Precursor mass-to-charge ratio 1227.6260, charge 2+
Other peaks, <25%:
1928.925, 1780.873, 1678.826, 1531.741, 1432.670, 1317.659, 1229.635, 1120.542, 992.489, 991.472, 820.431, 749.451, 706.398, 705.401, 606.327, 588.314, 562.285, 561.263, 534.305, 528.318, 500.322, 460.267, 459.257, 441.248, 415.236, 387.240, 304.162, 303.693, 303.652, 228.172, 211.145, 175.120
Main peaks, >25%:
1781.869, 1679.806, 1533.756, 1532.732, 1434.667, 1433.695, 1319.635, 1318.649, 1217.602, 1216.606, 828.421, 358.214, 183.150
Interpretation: FGLPIFTFVDTPGAYPGIGAEER
ID confidence: confident, 99%
PTMs: none
Explained intensity: 37%
Cleavages seen: 13 of 22
Precursor neutral mass: 2453.237 Da
Residues whose order the peaks leave open: F1-P4, F6-T7, P12-A14, P16-G17, G19-E21
Annotation: 175.120 [y1]; 304.162 [y2]; 561.263 [y5]; 828.421 [y8]; 991.472 [y9]; 1216.606 [y12]; 1317.659 [y13]; 1432.670 [y14]; 1531.741 [y15]; 1678.826 [y16]; 415.236 [b4]; 528.318 [b5]; 1780.873 [b17]; 387.240 [a4]; 500.322 [a5]; 358.214 [int PIF]; 459.257 [int PIFT]; 606.327 [int PIFTF]; 705.401 [int PIFTFV]; 1781.869 [b17 isotope]

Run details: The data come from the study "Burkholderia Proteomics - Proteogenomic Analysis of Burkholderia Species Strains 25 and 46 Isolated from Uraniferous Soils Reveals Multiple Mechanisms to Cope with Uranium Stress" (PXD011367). Sampled organism(s): Burkholderia sp. H5.7(2011). Experimental condition: strain: SRS-46; genome: SAMN08567954; material: cells; treatment: untreated (no uranium); dose: 0 µM uranium; time: 1 day; medium: 4 M medium with 0.04% yeast extract. For digestion, trypsin was used. Spectra were acquired on Q Exactive.